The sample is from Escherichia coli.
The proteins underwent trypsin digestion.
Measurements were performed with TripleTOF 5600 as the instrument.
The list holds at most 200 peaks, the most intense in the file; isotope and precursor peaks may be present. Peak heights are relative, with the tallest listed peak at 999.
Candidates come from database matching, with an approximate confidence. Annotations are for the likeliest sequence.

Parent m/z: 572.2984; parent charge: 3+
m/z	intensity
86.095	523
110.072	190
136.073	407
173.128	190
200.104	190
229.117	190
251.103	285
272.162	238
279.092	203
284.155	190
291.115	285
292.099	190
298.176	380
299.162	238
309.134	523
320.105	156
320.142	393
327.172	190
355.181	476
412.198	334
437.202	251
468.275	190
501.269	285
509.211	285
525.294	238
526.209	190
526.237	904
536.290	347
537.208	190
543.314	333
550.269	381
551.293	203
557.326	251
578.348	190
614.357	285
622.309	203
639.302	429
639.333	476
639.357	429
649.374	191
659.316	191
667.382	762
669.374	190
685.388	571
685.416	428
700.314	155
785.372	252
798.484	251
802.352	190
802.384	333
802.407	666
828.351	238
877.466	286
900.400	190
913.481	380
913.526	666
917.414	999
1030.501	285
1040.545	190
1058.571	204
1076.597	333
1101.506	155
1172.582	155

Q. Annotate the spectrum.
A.
mz,ion
917.41,y8
526.24,y5
667.38,b7-H2O
685.39,b7
86.10,immonium L/I
309.13,int NGH
355.18,y3
639.33,y6
298.18,b3-H2O
412.20,y4
543.31,b5
802.38,y7
509.21,y5-NH3
614.36,b6
1030.50,y9
785.37,y7-NH3
798.48,b8
525.29,b5-H2O
1058.57,b10-H2O
622.31,y6-NH3
110.07,immonium H
200.10,y2-H2O
900.40,y8-NH3
1172.58,y11

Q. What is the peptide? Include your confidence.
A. {"ITTVQAAIDYINGHQA": 0.99}

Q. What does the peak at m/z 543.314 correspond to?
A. Assignment for m/z 543.314: b5, i.e. the first 5 residues (ITTVQ), charge 1+.

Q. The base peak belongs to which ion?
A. The ion y8 accounts for m/z 917.414: the last 8 residues (DYINGHQA), charge 1+.

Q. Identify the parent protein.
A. Acyl carrier protein (acpP, P0A6B0), residues 63 to 78.